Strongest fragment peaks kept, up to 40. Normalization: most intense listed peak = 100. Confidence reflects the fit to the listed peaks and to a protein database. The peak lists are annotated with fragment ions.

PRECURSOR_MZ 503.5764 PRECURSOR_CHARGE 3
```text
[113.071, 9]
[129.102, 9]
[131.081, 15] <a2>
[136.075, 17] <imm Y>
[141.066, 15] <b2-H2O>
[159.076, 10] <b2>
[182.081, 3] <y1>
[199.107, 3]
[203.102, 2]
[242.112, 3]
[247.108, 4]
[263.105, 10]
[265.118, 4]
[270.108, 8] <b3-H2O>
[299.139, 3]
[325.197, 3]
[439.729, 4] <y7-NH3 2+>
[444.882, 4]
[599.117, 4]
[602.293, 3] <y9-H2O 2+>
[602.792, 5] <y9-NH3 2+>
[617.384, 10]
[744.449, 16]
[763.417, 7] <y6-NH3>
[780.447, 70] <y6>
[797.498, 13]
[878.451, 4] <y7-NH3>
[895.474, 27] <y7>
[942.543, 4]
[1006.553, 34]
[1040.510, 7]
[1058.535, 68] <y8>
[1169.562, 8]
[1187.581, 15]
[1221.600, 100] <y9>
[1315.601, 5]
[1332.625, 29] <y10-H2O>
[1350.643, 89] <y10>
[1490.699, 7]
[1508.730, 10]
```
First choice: GTEYYDGKTRRY
Conf.: 99%
Could also be: nothing close
Modifications: none
Molecular formula: C66H97N19O22
Calculated mass: 1507.7056 Da
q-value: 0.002
Protein: Activating signal cointegrator 1 complex subunit 3 (ASCC3, Q8N3C0)
Organism: Homo sapiens
Neutral mass: 1507.707 Da

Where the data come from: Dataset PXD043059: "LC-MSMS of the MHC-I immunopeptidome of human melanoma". Sample: Homo sapiens. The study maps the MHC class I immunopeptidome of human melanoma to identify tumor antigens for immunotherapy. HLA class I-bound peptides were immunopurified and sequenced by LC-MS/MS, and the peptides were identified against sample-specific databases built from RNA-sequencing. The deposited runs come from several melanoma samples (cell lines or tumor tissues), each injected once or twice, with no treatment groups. Sample details: extract: MHC class I immunoprecipitated peptides. No protease was used to prepare these peptides. Acquisition was done on orbitrap.